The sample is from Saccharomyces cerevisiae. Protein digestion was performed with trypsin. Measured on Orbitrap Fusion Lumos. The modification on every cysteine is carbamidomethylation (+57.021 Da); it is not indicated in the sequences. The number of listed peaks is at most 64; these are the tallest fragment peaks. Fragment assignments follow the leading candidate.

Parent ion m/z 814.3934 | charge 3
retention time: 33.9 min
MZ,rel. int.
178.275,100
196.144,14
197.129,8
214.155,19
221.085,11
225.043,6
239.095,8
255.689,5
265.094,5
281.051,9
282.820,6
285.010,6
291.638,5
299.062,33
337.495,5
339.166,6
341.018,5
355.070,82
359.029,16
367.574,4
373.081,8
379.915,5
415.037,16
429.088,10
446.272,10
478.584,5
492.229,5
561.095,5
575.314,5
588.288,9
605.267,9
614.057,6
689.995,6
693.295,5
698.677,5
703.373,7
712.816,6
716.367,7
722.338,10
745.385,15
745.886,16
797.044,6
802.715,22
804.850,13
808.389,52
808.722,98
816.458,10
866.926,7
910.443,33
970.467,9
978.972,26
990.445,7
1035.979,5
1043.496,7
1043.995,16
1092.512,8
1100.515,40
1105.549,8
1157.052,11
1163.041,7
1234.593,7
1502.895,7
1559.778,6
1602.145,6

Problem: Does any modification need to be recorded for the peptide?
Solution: No reportable modification.

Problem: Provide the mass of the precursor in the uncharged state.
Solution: A neutral mass of 2440.158 Da follows from (m/z − 1.00728) × 3.

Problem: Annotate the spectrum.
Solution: 446.272 [y4], 575.314 [y5], 703.373 [y6], 816.458 [y7], 1105.549 [y10], 1234.593 [y11], 745.385 [y13²⁺], 866.926 [y15²⁺], 910.443 [y16²⁺], 978.972 [y17²⁺], 1043.496 [y18²⁺], 1100.515 [y19²⁺], 1157.052 [y20²⁺], 970.467 [y17-NH3²⁺], 339.166 [b3-NH3], 605.267 [b5-NH3], 804.850 [b14-NH3²⁺], 214.155 [a2], 808.389 [prec-H2O³⁺], 808.722 [prec-NH3³⁺], 745.886 [y13²⁺ M+1], 1043.995 [y18²⁺ M+1]

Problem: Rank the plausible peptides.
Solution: QINEHSQDRVESSDIQEALSR
Conf.: 99%
Also possible: -

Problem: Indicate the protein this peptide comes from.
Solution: DNA replication licensing factor MCM4 (MCM4, P30665), residues 889 to 909.

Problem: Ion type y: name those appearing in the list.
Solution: y4, y5, y6, y7, y10, y11, y13, y15, y16, y17, y18, y19 and y20.